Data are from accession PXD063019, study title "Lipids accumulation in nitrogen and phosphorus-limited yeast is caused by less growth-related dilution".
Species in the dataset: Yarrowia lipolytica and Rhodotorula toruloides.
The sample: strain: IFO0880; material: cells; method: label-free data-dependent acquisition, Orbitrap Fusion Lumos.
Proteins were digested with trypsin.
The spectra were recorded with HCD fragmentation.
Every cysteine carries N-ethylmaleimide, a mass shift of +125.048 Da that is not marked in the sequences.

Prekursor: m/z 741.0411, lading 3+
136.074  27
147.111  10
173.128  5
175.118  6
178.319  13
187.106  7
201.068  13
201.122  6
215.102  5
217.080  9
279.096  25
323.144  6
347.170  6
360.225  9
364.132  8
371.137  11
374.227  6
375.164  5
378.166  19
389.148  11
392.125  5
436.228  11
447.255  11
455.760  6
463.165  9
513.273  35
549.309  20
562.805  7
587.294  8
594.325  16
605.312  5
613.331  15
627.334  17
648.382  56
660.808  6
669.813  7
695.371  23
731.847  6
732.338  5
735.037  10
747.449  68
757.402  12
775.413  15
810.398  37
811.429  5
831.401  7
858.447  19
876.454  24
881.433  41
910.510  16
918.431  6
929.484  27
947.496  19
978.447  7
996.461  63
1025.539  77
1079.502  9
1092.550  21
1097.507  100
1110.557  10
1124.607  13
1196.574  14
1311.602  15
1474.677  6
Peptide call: GAHGIIVVYDVTDADTFSNVK, probability 99%
Modifications: none
Matched intensity: 73%
Bonds covered: 16 of 20
Precursor neutral mass: 2220.101 Da
Identified fragments: 1097.51 y10 | 1025.54 b10 | 747.45 b8 | 996.46 y9 | 648.38 b7 | 881.43 y8 | 810.40 y7 | 513.27 b10++ | 136.07 Imm-Y | 279.10 int YD | 695.37 y6 | 549.31 b6 | 378.17 int VYD | 594.33 y5 | 910.51 b9 | 613.33 b12++ | 1311.60 y12 | 1196.57 y11 | 1124.61 b11 | 447.26 y4 | 436.23 b5 | 735.04 prec-H2O+++ | 147.11 y1 | 360.23 y3 | 217.08 int TD | 1079.50 y10-H2O | 187.11 int DV-CO | 978.45 y9-H2O | 562.81 b11++ | 374.23 b8++ | 323.14 b4 | 201.12 int VT | 1474.68 y13 | 455.76 b9++ | 173.13 int VT-CO | 215.10 int DV